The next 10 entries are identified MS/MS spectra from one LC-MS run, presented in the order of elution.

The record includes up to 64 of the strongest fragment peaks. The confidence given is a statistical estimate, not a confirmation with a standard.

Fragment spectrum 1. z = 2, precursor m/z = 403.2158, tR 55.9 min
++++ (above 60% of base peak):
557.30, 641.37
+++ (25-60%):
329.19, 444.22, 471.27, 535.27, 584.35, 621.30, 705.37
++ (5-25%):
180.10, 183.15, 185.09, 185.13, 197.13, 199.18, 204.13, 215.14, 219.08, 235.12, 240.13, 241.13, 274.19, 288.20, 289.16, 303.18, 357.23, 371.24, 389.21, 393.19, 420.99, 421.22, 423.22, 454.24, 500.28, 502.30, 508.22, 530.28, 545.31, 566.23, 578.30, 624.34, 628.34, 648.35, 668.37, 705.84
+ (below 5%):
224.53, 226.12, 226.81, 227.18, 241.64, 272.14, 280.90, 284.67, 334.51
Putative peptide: AILDAM[+15.9949]R
Certainty: highly likely, 90%
Labelled peaks:
b2	185.13
y3-64	329.19
y3	393.19
y4-64	444.22
y4	508.22
y5-64	557.30
y5	621.30
Likely interfering peptide: VGLNM[+15.9949]VR/2 at m/z 402.72, with y2 274.19, y3 421.22, y4 535.27, y5 648.35, y6 705.37

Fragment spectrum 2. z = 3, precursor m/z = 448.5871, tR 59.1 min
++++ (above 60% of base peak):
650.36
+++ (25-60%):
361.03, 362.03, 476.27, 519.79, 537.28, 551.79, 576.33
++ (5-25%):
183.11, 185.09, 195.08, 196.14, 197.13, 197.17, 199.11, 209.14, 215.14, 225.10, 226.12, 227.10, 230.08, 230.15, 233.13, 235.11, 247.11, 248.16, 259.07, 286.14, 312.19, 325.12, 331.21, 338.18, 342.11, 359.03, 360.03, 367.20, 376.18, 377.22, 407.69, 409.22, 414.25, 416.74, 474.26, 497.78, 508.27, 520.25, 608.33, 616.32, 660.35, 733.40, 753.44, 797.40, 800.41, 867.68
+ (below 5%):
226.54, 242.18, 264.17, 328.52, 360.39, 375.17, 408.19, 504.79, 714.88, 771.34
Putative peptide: KLSPTPEM[+15.9949]IRR
Certainty: highly likely, 90%
Labelled peaks:
b2	242.18
b3-17	312.19
y6-64(2+)	377.22
y6(2+)	409.22
y8-64(2+)	476.27
y8(2+)	508.27
y9-64(2+)	519.79
y9(2+)	551.79
y10-64(2+)	576.33
y10(2+)	608.33
y6-64	753.44
y6-17	800.41

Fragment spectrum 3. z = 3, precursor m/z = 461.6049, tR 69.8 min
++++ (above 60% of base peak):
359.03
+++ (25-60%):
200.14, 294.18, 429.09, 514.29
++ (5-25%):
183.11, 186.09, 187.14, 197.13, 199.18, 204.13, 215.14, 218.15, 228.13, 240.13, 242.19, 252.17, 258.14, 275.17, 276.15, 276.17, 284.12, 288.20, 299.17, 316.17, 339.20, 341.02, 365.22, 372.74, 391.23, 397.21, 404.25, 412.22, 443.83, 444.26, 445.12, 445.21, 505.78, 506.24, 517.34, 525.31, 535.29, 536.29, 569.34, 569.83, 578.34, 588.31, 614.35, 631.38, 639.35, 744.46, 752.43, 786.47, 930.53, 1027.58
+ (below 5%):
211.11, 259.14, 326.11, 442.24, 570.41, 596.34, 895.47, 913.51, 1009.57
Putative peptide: NIKPGELNLKEK
Certainty: almost certain, 99%
Labelled peaks:
a2	200.14
b2-17	211.11
b2	228.13
y2-18	258.14
y2	276.15
int. PGE	284.12
b3-17	339.20
y6(2+)	372.74
int. PGEL	397.21
y3	404.25
int. KPGE	412.22
y9-17(2+)	505.78
y9(2+)	514.29
y4	517.34
y10-18(2+)	569.34
y10(2+)	578.34
y5-17	614.35
y5	631.38
b6	639.35
y6	744.46
b7	752.43
y8	930.53
y9-18	1009.57
y9	1027.58

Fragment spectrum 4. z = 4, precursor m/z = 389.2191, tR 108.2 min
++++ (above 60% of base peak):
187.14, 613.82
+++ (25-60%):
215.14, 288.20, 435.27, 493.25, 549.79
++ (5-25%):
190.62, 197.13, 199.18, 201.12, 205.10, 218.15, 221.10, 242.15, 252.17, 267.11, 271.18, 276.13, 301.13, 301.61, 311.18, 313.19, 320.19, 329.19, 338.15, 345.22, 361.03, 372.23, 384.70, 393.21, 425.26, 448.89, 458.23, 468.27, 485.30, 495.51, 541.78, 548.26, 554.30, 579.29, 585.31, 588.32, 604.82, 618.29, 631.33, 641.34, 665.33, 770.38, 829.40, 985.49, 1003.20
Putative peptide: LTLGAIAEHYPGRR
Certainty: almost certain, 99%
Labelled peaks:
a2	187.14
b2-18	197.13
b2	215.14
int. LGA	242.15
int. EH	267.11
int. HY	301.13
int. PGR	311.18
int. GAIA	313.19
int. AEH	338.15
y6-17(2+)	384.70
y6(2+)	393.21
y4-17	468.27
y4	485.30
y8(2+)	493.25
y9(2+)	549.79
y10(2+)	585.31
y11-18(2+)	604.82
y11(2+)	613.82
y5-17	631.33
y8	985.49

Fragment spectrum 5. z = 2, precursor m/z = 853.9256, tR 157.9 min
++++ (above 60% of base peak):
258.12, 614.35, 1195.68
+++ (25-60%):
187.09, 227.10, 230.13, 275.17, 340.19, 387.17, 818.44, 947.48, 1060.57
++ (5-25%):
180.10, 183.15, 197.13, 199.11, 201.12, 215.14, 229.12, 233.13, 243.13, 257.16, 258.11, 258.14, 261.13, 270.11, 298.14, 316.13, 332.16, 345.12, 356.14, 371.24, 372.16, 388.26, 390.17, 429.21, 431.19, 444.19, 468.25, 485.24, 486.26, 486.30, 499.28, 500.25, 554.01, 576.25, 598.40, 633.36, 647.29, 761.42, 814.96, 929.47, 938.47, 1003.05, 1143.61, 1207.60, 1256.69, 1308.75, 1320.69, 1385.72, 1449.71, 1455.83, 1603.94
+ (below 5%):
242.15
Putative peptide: AWEIM[+15.9949]LEGFPEIQK
Certainty: almost certain, 99%
Labelled peaks:
int. PE-28	199.11
int. EI-28	215.14
int. PE	227.10
a2	230.13
int. IM[+15.9949]-28	233.13
int. IQ	242.15
int. EI	243.13
y2-18	257.16
b2	258.12
y2-17	258.14
int. IM[+15.9949]	261.13
y2	275.17
int. WE	316.13
int. PEI	340.19
int. EIM[+15.9949]-18	372.16
b3	387.17
y3	388.26
int. EIM[+15.9949]	390.17
int. WEI	429.21
int. EGFP	431.19
int. PEIQ	468.25
y4-18	499.28
b4	500.25
int. WEIM[+15.9949]	576.25
y5	614.35
b5	647.29
y6	761.42
y7	818.44
y8-18	929.47
y8	947.48
y9	1060.57
y10-64	1143.61
y10	1207.60
y11-64	1256.69
y11	1320.69
y12-64	1385.72
Likely interfering peptide: GGM[+15.9949]TVSLSGVEAFLPGSQIDVKPVR/3 at m/z 854.12, with y3 371.24, y5 598.40, y11 1195.68, y12 1308.75, y13 1455.83

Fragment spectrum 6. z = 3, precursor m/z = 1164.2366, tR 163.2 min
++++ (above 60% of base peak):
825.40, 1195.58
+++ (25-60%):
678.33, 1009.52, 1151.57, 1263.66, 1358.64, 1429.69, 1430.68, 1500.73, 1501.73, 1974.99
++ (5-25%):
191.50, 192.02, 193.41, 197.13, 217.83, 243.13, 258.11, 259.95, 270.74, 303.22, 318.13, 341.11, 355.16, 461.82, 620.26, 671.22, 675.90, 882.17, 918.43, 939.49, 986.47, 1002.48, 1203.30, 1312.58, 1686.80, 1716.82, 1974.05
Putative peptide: LEEAHSLSSPVIIENDANAAAYGEAIFGGGNAFR
Certainty: highly likely, 90%
Labelled peaks:
int. PV	197.13
b2	243.13
int. GEA	258.11
y7	678.33
y8	825.40
y10	1009.52
y12	1195.58
b12	1263.66
y13	1358.64
y14	1429.69
y14 M+1	1430.68
y15	1500.73
y15 M+1	1501.73

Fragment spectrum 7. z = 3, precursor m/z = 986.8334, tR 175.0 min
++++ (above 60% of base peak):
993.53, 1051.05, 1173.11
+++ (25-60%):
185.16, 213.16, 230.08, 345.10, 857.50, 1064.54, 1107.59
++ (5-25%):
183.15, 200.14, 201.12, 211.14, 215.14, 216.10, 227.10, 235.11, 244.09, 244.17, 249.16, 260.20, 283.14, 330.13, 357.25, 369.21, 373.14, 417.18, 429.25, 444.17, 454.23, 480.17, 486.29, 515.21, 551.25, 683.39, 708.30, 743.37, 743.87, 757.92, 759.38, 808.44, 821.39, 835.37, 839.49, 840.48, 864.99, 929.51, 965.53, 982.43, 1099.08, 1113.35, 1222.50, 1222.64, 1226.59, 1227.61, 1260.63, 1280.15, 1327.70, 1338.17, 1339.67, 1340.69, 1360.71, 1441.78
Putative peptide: GINDDVMIDGAEITGLGTLTDIAIRNDR
Certainty: highly likely, 90%
Labelled peaks:
int. IT	215.14
int. ND	230.08
int. DGA	244.09
int. DDV	330.13
int. NDD	345.10
int. DGAE	373.14
int. MIDG	417.18
y7(2+)	429.25
int. NDDV	444.17
b5	515.21
y14(2+)	757.92
y15(2+)	808.44
y7-18	839.49
y7-17	840.48
y7	857.50
y16(2+)	864.99
y17(2+)	929.51
y19(2+)	993.53
y20(2+)	1051.05
y21-17(2+)	1099.08
y21(2+)	1107.59
y22(2+)	1173.11
y23(2+)	1222.64
y12-17	1327.70

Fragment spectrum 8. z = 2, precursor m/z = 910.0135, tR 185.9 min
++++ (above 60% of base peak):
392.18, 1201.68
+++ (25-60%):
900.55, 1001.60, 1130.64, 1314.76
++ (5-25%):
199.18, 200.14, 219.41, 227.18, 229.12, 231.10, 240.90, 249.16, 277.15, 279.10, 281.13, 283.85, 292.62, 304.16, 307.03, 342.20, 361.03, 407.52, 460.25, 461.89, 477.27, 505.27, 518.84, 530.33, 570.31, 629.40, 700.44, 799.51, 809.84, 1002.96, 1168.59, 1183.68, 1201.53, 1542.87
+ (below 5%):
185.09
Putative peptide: IYDLLAETTVAVLLER
Certainty: almost certain, 99%
Labelled peaks:
int. LL-28	199.18
int. LL	227.18
int. DL	229.12
int. ET	231.10
a2	249.16
b2	277.15
int. YD	279.10
y2	304.16
int. DLL	342.20
b3	392.18
a4	477.27
b4	505.27
y4	530.33
y5	629.40
y6	700.44
y7	799.51
y8	900.55
y9	1001.60
y10	1130.64
y11-18	1183.68
y11	1201.68
y12	1314.76
y14	1542.87

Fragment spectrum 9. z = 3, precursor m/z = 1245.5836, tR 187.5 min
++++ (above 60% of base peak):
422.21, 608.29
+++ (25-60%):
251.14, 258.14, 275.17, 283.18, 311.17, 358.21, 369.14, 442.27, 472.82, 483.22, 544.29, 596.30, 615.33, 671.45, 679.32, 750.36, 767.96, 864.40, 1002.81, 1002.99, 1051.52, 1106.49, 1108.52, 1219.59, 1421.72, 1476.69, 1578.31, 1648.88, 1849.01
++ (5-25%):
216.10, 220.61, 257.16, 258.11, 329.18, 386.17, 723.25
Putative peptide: AGSIIGDIFFDFDSSALSSEAQEQLNQNAAWM[+15.9949]QK
Certainty: highly likely, 90%
Labelled peaks:
b3	216.10
y2-18	257.16
int. QE	258.11
y2-17	258.14
y2	275.17
b4-18	311.17
b4	329.18
y3-64	358.21
int. QEQ	386.17
y3	422.21
b5	442.27
y4-64	544.29
b7-18	596.30
y4	608.29
y5-64	615.33
y5	679.32
y6	750.36
y7	864.40
y10	1219.59
y12	1476.69

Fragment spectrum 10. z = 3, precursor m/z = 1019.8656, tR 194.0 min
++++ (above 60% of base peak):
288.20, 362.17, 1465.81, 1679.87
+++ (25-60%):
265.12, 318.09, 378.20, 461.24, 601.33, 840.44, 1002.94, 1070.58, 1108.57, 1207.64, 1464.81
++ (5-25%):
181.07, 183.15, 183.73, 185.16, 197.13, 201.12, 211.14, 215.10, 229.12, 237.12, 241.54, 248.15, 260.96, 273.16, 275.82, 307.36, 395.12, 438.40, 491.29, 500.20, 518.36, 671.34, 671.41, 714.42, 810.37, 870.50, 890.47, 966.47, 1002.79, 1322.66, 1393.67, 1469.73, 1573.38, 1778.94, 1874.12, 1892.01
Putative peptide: SDDLSASIITYIVPIFDHAEGVIPTDLR
Certainty: highly likely, 90%
Labelled peaks:
y2	288.20
b3	318.09
int. ITY	378.20
int. IITY	491.29
b5-18	500.20
y5	601.33
y6	714.42
y15(2+)	840.44
y8	870.50
y10	1070.58
y11	1207.64
y12	1322.66
y13	1469.73
y15	1679.87
y16	1778.94
y17	1892.01

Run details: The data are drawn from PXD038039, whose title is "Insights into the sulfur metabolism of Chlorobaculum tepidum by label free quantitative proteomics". Source species: Chlorobaculum tepidum TLS. The sample: material: whole cell lysate; time: 40 hours post incubation. Enzymatic digestion was performed using trypsin. Fragmentation by HCD.